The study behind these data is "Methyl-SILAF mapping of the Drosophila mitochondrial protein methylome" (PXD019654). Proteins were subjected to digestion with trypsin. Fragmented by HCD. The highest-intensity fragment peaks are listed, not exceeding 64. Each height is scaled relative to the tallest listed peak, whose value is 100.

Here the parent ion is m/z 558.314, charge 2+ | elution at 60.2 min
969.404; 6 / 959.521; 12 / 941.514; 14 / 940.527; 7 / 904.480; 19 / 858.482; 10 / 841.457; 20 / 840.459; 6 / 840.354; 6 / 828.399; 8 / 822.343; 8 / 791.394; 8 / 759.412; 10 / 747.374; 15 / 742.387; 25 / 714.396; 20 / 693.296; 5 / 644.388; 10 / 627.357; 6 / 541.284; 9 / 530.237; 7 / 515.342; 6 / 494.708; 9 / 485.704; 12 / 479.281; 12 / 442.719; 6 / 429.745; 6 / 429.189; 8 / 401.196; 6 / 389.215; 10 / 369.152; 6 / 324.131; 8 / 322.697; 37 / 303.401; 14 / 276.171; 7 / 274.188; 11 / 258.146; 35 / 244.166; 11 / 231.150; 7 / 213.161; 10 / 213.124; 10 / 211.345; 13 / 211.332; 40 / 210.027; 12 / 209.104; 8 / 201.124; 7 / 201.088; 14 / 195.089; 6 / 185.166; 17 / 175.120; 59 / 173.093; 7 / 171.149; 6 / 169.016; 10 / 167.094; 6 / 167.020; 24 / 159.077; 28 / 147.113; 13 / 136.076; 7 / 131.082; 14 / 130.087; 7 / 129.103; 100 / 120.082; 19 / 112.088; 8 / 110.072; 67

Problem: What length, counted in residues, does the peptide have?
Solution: Residue count: 10.

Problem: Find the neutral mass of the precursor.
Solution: 1114.613 Da, where the mass equals 2 times (m/z − 1.00728).

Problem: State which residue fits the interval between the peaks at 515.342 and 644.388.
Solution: The spacing of 129.046 matches glutamate (E), whose residue mass is 129.043.

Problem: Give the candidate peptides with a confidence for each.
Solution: SAVVDEAIRR
Chance of being right: 99%

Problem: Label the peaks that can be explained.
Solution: 175.120 -> y1, 515.342 -> y4, 644.388 -> y5, 322.697 -> y5(2+), 759.412 -> y6, 858.482 -> y7, 429.745 -> y7(2+), 479.281 -> y8(2+), 159.077 -> b2, 258.146 -> b3, 941.514 -> b9, 627.357 -> y5-17, 742.387 -> y6-17, 841.457 -> y7-17, 940.527 -> y8-17, 131.082 -> a2, 112.088 -> imm. R-17